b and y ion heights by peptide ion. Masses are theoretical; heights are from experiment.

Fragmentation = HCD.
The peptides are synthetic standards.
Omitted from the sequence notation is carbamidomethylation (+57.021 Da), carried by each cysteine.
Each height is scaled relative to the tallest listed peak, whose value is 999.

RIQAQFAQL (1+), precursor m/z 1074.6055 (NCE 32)
{260.160, 141} [y2]
{270.192, 206} [b2]
{398.251, 402} [b3]
{469.288, 402} [b4]
{597.347, 250} [b5]
{744.415, 337} [b6]
{815.452, 554} [b7]
{943.511, 999} [b8]

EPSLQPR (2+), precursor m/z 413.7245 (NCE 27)
{175.119, 100} [y1]
{257.161, 10} [y4²⁺]
{272.172, 999} [y2]
{300.677, 20} [y5²⁺]
{349.203, 110} [y6²⁺]
{400.230, 579} [y3]
{513.314, 120} [y4]
{600.346, 679} [y5]
{697.399, 10} [y6]

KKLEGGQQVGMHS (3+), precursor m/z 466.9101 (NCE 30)
{106.050, 50} [y1]
{129.102, 130} [b2²⁺]
{185.644, 50} [b3²⁺]
{243.109, 290} [y2]
{265.623, 80} [y5²⁺]
{307.187, 110} [b6²⁺]
{371.216, 280} [b7²⁺]
{431.171, 999} [y4]
{435.246, 240} [b8²⁺]
{484.780, 120} [b9²⁺]
{499.324, 60} [b4]
{530.239, 739} [y5]
{613.367, 140} [b6]
{658.298, 180} [y6]
{741.425, 250} [b7]
{869.484, 150} [b8]

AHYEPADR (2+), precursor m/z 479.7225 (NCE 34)
{175.119, 340} [y1]
{209.103, 949} [b2]
{372.167, 250} [b3]
{444.204, 330} [y7²⁺]
{458.236, 569} [y4]
{501.209, 40} [b4]
{587.278, 260} [y5]
{750.342, 999} [y6]

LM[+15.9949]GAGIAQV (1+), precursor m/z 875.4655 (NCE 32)
{246.145, 298} [y2]
{261.127, 373} [b2]
{317.182, 328} [y3]
{318.148, 552} [b3]
{389.185, 432} [b4]
{430.266, 30} [y4]
{446.207, 999} [b5]
{487.287, 89} [y5]
{558.325, 45} [y6]
{559.291, 581} [b6]
{615.346, 224} [y7]
{630.328, 328} [b7]
{758.387, 179} [b8]
{762.381, 45} [y8]